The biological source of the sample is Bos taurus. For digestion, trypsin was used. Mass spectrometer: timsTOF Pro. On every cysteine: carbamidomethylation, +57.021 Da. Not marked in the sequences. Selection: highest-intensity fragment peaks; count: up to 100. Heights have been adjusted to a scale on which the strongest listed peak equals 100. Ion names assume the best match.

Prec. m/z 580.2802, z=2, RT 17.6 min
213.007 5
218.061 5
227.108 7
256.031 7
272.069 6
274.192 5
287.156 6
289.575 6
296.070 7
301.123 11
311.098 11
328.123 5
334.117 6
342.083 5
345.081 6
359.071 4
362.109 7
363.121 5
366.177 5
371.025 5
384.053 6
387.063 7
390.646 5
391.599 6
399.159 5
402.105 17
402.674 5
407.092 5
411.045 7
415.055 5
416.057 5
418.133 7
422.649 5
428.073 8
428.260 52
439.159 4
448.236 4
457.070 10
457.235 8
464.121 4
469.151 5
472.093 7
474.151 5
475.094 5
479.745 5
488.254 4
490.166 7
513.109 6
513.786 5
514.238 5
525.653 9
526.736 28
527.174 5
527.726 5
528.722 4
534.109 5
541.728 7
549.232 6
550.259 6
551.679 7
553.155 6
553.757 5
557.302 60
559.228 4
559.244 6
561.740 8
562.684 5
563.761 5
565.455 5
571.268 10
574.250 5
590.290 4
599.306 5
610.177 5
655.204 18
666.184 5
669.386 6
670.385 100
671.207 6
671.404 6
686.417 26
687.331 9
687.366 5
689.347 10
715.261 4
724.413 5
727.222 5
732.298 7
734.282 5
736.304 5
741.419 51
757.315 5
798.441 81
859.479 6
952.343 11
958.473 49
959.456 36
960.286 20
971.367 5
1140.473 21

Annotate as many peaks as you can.
274.19 [y2], 428.26 [y4], 557.30 [y5], 670.39 [y6], 741.42 [y7], 798.44 [y8], 958.47 [y9], 479.75 [y9^2], 362.11 [b3], 490.17 [b5], 732.30 [b7], 345.08 [b3-NH3], 402.11 [b4-NH3], 715.26 [b7-NH3], 334.12 [a3], 571.27 [precursor-H2O^2], 218.06 [internal CG]

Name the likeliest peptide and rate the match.
SNCGALEPGVR, 99%

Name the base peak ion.
m/z 670.385, ion y6, the last 6 residues (LEPGVR), charge 1+.

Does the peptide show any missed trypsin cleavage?
Count: 0.

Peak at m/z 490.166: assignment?
The ion b5 gives the peak at m/z 490.166; it corresponds to the first 5 residues (SNCGA), charge 1+.